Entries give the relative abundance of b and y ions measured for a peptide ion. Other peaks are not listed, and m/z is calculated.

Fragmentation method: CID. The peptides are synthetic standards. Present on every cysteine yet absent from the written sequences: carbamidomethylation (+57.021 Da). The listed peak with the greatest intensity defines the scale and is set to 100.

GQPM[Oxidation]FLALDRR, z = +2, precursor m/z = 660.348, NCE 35
315.688 2 y5(2+)
331.220 100 y2
372.230 2 y6(2+)
430.175 2 b4
445.764 3 y7(2+)
446.247 3 y3
519.282 22 y8(2+)
559.331 22 y4
567.808 36 y9(2+)
573.292 1 b10(2+)
577.244 8 b5
630.368 39 y5
631.837 12 y10(2+)
690.328 10 b6
743.452 2 y6
761.365 10 b7
874.449 12 b8
890.521 4 y7
989.476 38 b9
1037.556 2 y8
1134.609 13 y9
1145.577 8 b10

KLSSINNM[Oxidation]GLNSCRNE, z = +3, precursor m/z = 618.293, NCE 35
242.186 3 b2
262.103 4 y2
322.192 2 b6(2+)
329.218 5 b3
333.137 5 y5(2+)
379.214 3 b7(2+)
390.159 11 y6(2+)
416.250 4 b4
418.204 10 y3
446.701 5 y7(2+)
452.731 26 b8(2+)
475.211 7 y8(2+)
481.242 11 b9(2+)
529.334 46 b5
537.784 60 b10(2+)
548.729 9 y9(2+)
578.235 28 y4
594.806 48 b11(2+)
605.751 10 y10(2+)
638.322 19 b12(2+)
643.377 7 b6
662.772 20 y11(2+)
665.267 41 y5
718.337 7 b13(2+)
719.314 5 y12(2+)
757.420 9 b7
762.830 16 y13(2+)
779.310 100 y6
796.388 34 b14(2+)
806.346 4 y14(2+)
853.409 48 b15(2+)
862.888 15 y15(2+)
892.394 4 y7
904.456 8 b8
949.416 13 y8
961.477 18 b9
1074.561 11 b10
1188.604 2 b11

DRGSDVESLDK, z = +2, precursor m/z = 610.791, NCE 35
262.140 11 y2
272.135 2 b2
375.224 3 y3
416.189 5 b4
423.683 1 b8(2+)
462.256 23 y4
531.216 33 b5
553.278 100 y10(2+)
591.298 4 y5
630.284 6 b6
690.367 24 y6
759.327 29 b7
846.359 10 b8
892.426 1 y8
949.447 7 y9
959.443 24 b9
1074.470 32 b10

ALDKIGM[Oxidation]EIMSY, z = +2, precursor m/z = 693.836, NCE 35
269.113 53 y2
300.155 6 b3
400.154 34 y3
428.250 11 b4
437.721 2 b8(2+)
494.263 29 b9(2+)
513.238 17 y4
541.334 22 b5
544.262 2 y9(2+)
559.783 23 b10(2+)
598.356 10 b6
601.775 9 y10(2+)
603.299 100 b11(2+)
642.280 9 y5
658.317 7 y11(2+)
745.391 10 b7
789.316 4 y6
846.337 16 y7
874.434 18 b8
959.421 13 y8
987.518 98 b9
1087.516 4 y9
1118.558 96 b10
1202.543 9 y10
1205.590 10 b11

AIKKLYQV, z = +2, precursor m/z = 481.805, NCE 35
185.128 35 b2
246.145 8 y2
277.705 2 b5(2+)
313.223 4 b3
359.237 4 b6(2+)
389.745 69 y6(2+)
409.208 29 y3
423.266 62 b7(2+)
441.318 15 b4
446.287 31 y7(2+)
522.292 2 y4
554.402 25 b5
650.387 50 y5
717.466 38 b6
778.482 100 y6
845.524 6 b7

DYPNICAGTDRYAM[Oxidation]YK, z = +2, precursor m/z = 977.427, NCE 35
457.212 1 y3
603.277 3 b5
691.312 1 y5
732.834 3 y12(2+)
789.856 1 y13(2+)
834.345 1 b7
838.382 51 y14(2+)
847.413 9 y6
904.374 3 b15(2+)
919.914 100 y15(2+)
1107.441 3 b10
1120.509 4 y9
1191.546 4 y10
1263.542 3 b11
1351.577 8 y11
1497.643 3 b13
1644.678 1 b14

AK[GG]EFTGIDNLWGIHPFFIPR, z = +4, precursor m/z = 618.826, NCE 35
272.172 3 y2
314.182 1 b2
388.726 3 y6(2+)
423.901 2 y10(3+)
431.227 3 b7(2+)
443.225 2 b3
457.256 7 y7(2+)
461.596 2 y11(3+)
488.740 2 b8(2+)
499.610 2 y12(3+)
513.798 5 y8(2+)
532.324 2 y4
537.953 4 y13(3+)
542.309 23 y9(2+)
545.762 4 b9(2+)
575.647 2 y14(3+)
590.293 3 b4
594.654 2 y15(3+)
602.304 25 b10(2+)
635.348 100 y10(2+)
691.341 2 b5
691.890 5 y11(2+)
695.344 4 b11(2+)
720.374 1 y18(3+)
748.362 6 b6
748.912 11 y12(2+)
776.445 3 y6
780.396 2 b13(2+)
806.425 14 y13(2+)
861.446 3 b7
862.967 2 y14(2+)
891.478 1 y15(2+)
976.473 1 b8
1090.516 3 b9

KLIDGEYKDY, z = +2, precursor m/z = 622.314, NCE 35
242.186 4 b2
297.108 14 y2
355.270 8 b3
425.203 10 y3
470.297 45 b4
474.263 3 b8(2+)
501.724 1 y8(2+)
527.319 3 b5
531.777 100 b9(2+)
558.266 1 y9(2+)
588.266 22 y4
656.361 20 b6
717.309 1 y5
774.330 39 y6
819.425 27 b7
889.357 17 y7
947.520 30 b8
1002.441 25 y8
1062.547 2 b9
1115.526 20 y9

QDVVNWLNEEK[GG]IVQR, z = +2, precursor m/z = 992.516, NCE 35
303.178 12 y2
343.161 7 b3
402.246 38 y3
442.230 4 b4
515.330 36 y4
556.273 2 b5
565.302 1 y8(2+)
621.844 1 y9(2+)
714.883 13 y10(2+)
742.352 5 b6
757.468 33 y5
771.905 34 y11(2+)
821.439 22 y12(2+)
841.431 5 b13(2+)
855.436 6 b7
870.973 28 y13(2+)
886.510 30 y6
928.487 7 y14(2+)
969.479 3 b8
1015.553 28 y7
1098.521 3 b9
1129.596 100 y8
1227.564 4 b10
1242.680 71 y9
1428.759 34 y10
1469.702 5 b11
1542.802 33 y11
1582.786 9 b12
1641.871 6 y12
1681.854 6 b13
1809.913 4 b14

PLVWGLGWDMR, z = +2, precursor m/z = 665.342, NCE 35
211.144 24 b2
306.159 62 y2
310.213 30 b3
332.647 1 y5(2+)
389.189 2 y6(2+)
417.700 1 y7(2+)
421.186 10 y3
496.292 21 b4
510.740 5 y8(2+)
553.313 15 b5
560.274 22 y9(2+)
607.266 21 y4
616.816 5 y10(2+)
723.419 11 b7
777.371 19 y6
834.393 86 y7
909.498 9 b8
1020.472 100 y8
1024.525 58 b9
1119.540 58 y9
1155.566 2 b10
1232.625 5 y10

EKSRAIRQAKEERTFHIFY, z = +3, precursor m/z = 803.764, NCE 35
251.143 4 b4(2+)
329.150 15 y2
414.208 4 y6(2+)
421.254 19 b7(2+)
442.234 4 y3
485.283 6 b8(2+)
501.278 8 b4
520.802 15 b9(2+)
556.780 6 y8(2+)
572.315 8 b5
579.293 10 y4
584.849 56 b10(2+)
621.301 17 y9(2+)
649.370 58 b11(2+)
685.399 100 b6
713.892 100 b12(2+)
720.867 6 y11(2+)
726.361 6 y5
784.896 67 y12(2+)
791.942 67 b13(2+)
827.409 6 y6
841.500 6 b7
842.466 4 b14(2+)
862.947 6 y13(2+)
916.000 6 b15(2+)
919.489 8 y14(2+)
955.008 44 y15(2+)
969.559 2 b8
983.510 21 y7
984.530 27 b16(2+)
1033.058 38 y16(2+)
1041.072 8 b17(2+)
1076.574 6 y17(2+)
1112.552 46 y8
1114.606 6 b18(2+)
1241.595 10 y9
1297.734 6 b11
1369.690 6 y10
1440.727 6 y11
1568.786 4 y12

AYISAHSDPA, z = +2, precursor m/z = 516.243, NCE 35
187.108 40 y2
235.108 33 b2
302.135 2 y3
348.192 12 b3
389.167 1 y4
399.193 19 y8(2+)
423.193 3 b8(2+)
435.224 6 b4
471.719 29 b9(2+)
480.725 9 y9(2+)
526.226 3 y5
597.263 10 y6
643.320 5 b6
684.295 66 y7
730.352 3 b7
797.379 71 y8
845.379 100 b8